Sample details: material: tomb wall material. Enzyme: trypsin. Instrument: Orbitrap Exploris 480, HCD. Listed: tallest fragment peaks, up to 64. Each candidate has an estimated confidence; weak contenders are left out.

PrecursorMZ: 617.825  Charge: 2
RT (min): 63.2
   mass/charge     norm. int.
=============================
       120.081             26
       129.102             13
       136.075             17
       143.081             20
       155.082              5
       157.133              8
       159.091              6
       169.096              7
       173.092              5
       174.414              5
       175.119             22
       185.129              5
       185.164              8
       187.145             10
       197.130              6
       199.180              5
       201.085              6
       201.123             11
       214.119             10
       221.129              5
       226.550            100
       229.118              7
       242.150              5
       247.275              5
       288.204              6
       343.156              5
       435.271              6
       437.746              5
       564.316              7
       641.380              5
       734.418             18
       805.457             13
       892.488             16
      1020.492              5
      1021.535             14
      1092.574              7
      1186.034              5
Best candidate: no peptide assigned
Observed mass: 1233.635 Da